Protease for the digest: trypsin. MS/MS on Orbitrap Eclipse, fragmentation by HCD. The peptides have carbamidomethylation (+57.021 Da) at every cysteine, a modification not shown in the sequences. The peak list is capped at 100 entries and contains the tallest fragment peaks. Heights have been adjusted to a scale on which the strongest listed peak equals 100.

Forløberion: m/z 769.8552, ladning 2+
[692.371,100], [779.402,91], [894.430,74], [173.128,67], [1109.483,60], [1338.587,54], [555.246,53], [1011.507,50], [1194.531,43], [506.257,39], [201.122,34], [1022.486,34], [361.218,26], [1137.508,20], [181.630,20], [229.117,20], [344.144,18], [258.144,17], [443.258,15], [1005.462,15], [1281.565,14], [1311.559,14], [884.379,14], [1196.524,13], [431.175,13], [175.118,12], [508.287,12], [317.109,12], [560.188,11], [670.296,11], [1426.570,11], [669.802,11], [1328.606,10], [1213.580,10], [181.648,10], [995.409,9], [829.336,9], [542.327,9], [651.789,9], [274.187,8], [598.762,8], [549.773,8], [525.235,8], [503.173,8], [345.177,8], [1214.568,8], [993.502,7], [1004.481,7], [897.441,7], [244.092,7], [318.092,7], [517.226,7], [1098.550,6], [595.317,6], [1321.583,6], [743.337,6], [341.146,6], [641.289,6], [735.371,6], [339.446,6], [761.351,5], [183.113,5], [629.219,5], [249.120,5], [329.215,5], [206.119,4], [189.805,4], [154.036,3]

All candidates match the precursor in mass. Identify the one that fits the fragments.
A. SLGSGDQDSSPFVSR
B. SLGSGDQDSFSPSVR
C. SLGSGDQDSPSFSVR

SLGSGDQDSPSFSVR, listed as C. The matched b and y ions number 17 for A, 17 for B and 19 for C.

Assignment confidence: 0.99
Fragment assignments: 175.118 y1; 274.187 y2; 361.218 y3; 508.287 y4; 595.317 y5; 692.371 y6; 779.402 y7; 894.430 y8; 1022.486 y9; 1137.508 y10; 1194.531 y11; 1281.565 y12; 641.289 y12++; 1338.587 y13; 669.802 y13++; 201.122 b2; 258.144 b3; 345.177 b4; 517.226 b6; 1004.481 y9-H2O; 1005.462 y9-NH3; 183.113 b2-H2O; 829.336 b9-H2O; 173.128 a2; 244.092 internal DQ; 317.109 internal GSGD